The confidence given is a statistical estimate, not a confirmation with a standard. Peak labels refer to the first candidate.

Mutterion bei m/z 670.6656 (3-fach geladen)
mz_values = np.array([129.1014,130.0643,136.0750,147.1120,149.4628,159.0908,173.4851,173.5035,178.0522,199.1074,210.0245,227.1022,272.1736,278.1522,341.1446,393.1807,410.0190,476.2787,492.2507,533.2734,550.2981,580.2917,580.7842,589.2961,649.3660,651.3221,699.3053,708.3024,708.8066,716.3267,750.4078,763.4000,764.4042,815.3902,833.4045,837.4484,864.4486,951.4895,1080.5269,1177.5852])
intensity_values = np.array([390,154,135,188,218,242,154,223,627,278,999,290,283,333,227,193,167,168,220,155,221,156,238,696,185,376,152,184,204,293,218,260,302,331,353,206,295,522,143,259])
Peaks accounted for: y1-H2O at 129.1014 | y1 at 147.1120 | PEN internal at 341.1446 | y4-NH3 at 533.2734 | y4 at 550.2981 | y10-H2O++ at 580.2917 | y10-NH3++ at 580.7842 | y10++ at 589.2961 | y5 at 649.3660 | b6-H2O at 716.3267 | y6 at 750.4078 | b7-H2O at 815.3902 | b7 at 833.4045 | y7 at 837.4484 | y8 at 951.4895 | y9 at 1080.5269 | y10 at 1177.5852
First choice: EKEEFAVPENSTVQQFK [0.99]
Explained intensity: 43%
Bonds covered: 8 of 16
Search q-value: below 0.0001
Protein: Ubiquilin-2 (Ubqln2, Q9QZM0)
Position in protein: 42-58
Species: Mus musculus
Neutral mass: 2008.975 Da

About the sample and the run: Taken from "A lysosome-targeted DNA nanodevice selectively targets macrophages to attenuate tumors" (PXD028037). Sample organism: Mus musculus. The protease here was trypsin. Instrument = Orbitrap Fusion Lumos; fragmentation = HCD.